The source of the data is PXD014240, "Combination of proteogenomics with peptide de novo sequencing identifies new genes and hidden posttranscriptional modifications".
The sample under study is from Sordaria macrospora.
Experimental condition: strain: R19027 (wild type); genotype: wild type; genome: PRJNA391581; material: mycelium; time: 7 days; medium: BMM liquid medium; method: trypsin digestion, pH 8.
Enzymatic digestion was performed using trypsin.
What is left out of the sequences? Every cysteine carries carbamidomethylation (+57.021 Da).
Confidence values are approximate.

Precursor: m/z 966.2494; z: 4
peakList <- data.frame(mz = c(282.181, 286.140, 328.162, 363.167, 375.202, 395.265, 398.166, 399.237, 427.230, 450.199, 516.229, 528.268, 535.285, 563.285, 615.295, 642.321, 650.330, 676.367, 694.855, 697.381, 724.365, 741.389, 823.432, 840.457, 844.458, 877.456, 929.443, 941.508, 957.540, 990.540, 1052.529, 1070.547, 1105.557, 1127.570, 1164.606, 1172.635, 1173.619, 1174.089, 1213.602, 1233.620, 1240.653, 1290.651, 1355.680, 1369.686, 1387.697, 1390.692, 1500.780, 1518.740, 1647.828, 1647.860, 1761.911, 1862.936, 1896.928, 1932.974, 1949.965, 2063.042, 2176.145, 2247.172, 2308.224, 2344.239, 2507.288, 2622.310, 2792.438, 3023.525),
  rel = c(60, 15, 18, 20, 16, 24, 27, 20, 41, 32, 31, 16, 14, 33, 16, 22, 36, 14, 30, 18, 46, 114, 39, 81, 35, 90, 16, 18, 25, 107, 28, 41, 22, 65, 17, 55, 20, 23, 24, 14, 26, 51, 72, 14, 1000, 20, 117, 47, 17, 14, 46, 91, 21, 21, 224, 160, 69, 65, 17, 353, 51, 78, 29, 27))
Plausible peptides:
1) AAQGVTNVVTEGIDYPALLSTNFLPGGADLGGISEMKR	99%
Molecular formula: C169H273N45O56S | Monoisotopic mass: 3860.9619 Da | Precursor mass error: +1.7 ppm | Share of listed intensity explained: 90% | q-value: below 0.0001 | Source protein: cutinase (SMACR_04107, A0A8S8ZK85) | Order not shown by the fragments: A1-G4, G27-A28, G31-I33, S34-R38
Labelled peaks: 650.330 is y5, 877.456 is y8, 990.540 is y9, 1105.557 is y10, 1233.620 is y12, 1290.651 is y13, 1387.697 is y14, 1500.780 is y15, 1647.860 is y16, 1761.911 is y17, 1862.936 is y18, 1949.965 is y19, 2063.042 is y20, 2176.145 is y21, 2247.172 is y22, 2344.239 is y23, 1172.635 is y23^2+, 2507.288 is y24, 2622.310 is y25, 2792.438 is y27, 328.162 is b4, 427.230 is b5, 528.268 is b6, 642.321 is b7, 741.389 is b8, 840.457 is b9, 941.508 is b10, 1070.547 is b11, 1127.570 is b12, 1240.653 is b13, 1355.680 is b14, 1518.740 is b15, 1369.686 is y14-H2O, 1932.974 is y19-NH3, 724.365 is b8-NH3, 823.432 is b9-NH3, 1052.529 is b11-H2O, 399.237 is a5, 282.181 is int. PAL, 286.140 is int. GID, 363.167 is int. TNF, 375.202 is int. NFL, 395.265 is int. PALL, 398.166 is int. PGGAD, 450.199 is int. STNF